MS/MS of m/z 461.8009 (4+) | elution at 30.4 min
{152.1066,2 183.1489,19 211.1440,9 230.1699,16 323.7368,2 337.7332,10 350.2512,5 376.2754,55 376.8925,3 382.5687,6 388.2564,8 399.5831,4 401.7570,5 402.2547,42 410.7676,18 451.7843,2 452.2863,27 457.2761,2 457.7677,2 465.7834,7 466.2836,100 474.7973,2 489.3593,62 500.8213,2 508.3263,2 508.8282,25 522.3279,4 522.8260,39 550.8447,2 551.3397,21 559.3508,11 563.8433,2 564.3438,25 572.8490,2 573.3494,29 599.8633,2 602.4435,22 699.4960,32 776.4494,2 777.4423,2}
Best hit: [+229.1629]-SK[+229.1629]EQLTPLIK[+229.1629]
Confidence in the match: high, 99%
Monoisotopic mass: 1843.1751 Da
Precursor mass error: -0.3 ppm
Explained intensity: 74%
Bonds covered: 8 of 9
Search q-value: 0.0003
Protein match: Apolipoprotein A-II (APOA2, P02652)
Residues: 68-77
Taxon: Homo sapiens
Residues the ladder does not order: S1-K2
Peak assignments:
y1	376.2754
y2	489.3593
y3	602.4435
y4	699.4960
y4++	350.2512
b2++	337.7332
b3++	402.2547
b4++	466.2836
b5++	522.8260
b6++	573.3494
b4-H2O++	457.2761
b4-NH3++	457.7677
b6-H2O++	564.3438
int. PL-CO	183.1489
int. PL	211.1440
whole tag	230.1699

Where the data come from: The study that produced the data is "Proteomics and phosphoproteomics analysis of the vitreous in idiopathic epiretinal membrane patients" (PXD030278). The sample derives from Homo sapiens. Recorded for this sample: material: vitreous humor. Protein digestion was performed with trypsin. Tandem mass spectra were obtained on Orbitrap Exploris 480 by means of HCD fragmentation.